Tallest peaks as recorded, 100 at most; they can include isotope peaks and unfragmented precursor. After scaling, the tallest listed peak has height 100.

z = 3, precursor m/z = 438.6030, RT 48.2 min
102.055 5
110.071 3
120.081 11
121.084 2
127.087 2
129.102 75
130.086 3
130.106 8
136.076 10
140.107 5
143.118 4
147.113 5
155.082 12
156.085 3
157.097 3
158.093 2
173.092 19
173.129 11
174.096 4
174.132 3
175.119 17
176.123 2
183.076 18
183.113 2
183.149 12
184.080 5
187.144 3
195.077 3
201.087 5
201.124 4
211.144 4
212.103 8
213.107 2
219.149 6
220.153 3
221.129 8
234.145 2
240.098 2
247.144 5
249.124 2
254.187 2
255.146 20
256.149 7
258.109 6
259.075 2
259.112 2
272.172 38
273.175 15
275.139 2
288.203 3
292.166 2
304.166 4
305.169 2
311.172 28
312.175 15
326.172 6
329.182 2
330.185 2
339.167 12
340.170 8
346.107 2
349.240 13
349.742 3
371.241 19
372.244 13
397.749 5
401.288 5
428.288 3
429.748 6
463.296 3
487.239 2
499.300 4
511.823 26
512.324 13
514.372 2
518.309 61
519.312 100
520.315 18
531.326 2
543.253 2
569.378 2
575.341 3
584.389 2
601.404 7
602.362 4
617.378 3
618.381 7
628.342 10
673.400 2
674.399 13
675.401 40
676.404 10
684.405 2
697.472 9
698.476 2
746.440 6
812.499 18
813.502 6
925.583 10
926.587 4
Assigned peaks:
- 147.113: y1 +K
- 428.288: y3 +PK[Propionyl]
- 584.389: y4 +R
- 697.472: y5 +L
- 349.240: y5^2+
- 812.499: y6 +D
- 925.583: y7 +L
- 463.296: y7^2+
- 511.823: y8^2+ +P
- 292.166: b2 +YK
- 129.102: y1-H2O
- 130.086: y1-NH3
- 397.749: y6-H2O^2+
- 275.139: b2-NH3
- 575.341: b9-H2O^2+
- 136.076: imm. Y
- 130.106: y1-H2O iso1
- 349.742: y5^2+ iso1
- 512.324: y8^2+ iso1
- 698.476: y5 iso1
- 813.502: y6 iso1
- 926.587: y7 iso1
Possible peptides:
  YKPLDLRPK[Propionyl]K | 0.40
  other | 0.60
Observed mass: 1312.787 Da

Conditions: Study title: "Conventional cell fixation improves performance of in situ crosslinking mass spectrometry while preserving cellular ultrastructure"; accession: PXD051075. The study covers Escherichia coli and Homo sapiens. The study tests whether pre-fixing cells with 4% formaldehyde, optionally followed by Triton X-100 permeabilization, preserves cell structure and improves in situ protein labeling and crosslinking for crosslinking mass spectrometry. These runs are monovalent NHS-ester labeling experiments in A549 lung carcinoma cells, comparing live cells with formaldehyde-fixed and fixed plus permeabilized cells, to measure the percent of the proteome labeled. Sample conditions: strain: A549; material: cells; treatment: 4% formaldehyde fixation; dose: 1 mM labeling reagent; time: 30 min labeling; medium: Ham's F-12K with 10% FBS. Proteolysis was carried out with trypsin. Acquired on Orbitrap Eclipse with HCD.